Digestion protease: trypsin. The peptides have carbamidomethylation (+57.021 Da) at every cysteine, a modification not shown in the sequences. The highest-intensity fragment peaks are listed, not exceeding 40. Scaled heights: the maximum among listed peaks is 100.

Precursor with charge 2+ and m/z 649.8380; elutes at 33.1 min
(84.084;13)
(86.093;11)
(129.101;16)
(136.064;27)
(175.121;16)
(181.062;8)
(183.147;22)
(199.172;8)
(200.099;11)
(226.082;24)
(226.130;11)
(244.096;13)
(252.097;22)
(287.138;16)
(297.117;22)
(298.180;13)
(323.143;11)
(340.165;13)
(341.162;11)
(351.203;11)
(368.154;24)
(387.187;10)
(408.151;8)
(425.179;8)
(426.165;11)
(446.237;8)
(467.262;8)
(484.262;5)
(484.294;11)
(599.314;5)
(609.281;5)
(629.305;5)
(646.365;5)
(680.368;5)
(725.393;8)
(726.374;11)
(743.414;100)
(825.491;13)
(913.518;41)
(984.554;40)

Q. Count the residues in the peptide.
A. 13 residues in total.

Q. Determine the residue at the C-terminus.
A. It is arginine (R).

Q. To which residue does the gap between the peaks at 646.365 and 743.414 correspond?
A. Measured gap 97.049 versus residue mass 97.053: a match to proline (P).

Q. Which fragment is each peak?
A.
| m/z | ion |
|---|---|
| 175.121 | y(1) |
| 226.082 | b(2)-H2O |
| 244.096 | b(2) |
| 287.138 | a(3) |
| 297.117 | b(3)-H2O |
| 298.180 | int(PLS) |
| 368.154 | b(4)-H2O |
| 425.179 | b(5)-H2O |
| 426.165 | b(5)-NH3 |
| 446.237 | y(4) |
| 484.262 | y(10)-NH3++ |
| 646.365 | y(6) |
| 725.393 | y(7)-H2O |
| 726.374 | y(7)-NH3 |
| 743.414 | y(7) |
| 913.518 | y(9) |
| 984.554 | y(10) |

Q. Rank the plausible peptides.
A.
* ENAAGIPLSAAER | 99%